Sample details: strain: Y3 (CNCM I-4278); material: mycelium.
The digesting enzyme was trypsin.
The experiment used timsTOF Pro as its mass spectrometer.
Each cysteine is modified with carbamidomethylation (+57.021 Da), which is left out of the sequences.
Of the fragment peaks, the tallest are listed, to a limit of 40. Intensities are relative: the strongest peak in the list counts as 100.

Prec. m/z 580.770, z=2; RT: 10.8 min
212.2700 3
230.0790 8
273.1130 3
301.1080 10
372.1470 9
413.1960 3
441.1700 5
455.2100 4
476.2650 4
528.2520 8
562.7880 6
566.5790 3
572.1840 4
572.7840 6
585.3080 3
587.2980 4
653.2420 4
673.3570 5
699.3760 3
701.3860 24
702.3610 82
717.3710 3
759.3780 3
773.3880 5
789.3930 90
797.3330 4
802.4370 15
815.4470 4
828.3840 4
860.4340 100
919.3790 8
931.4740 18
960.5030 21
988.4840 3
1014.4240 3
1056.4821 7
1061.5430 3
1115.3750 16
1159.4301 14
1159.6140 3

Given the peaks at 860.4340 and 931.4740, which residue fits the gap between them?
The residue mass of alanine (A) is 71.0371, which matches the gap of 71.0400.

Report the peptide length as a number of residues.
A total of 12 residues.

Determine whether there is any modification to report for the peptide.
Nope.

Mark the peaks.
y4 at 476.2650, y6 +PE at 702.3610, y7 +S at 789.3930, y8 +A at 860.4340, y9 +A at 931.4740, y10 +G at 988.4840, b3 +DGG at 230.0790, b4 +A at 301.1080, b5 +A at 372.1470, b11 at 1014.4240, y5-H2O at 587.2980, b6-H2O at 441.1700, internal PEEV at 455.2100

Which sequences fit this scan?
{"DGGAASPEEVTK": "firm"}

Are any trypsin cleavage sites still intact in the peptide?
Count: 0.

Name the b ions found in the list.
b3, b4, b5 and b11.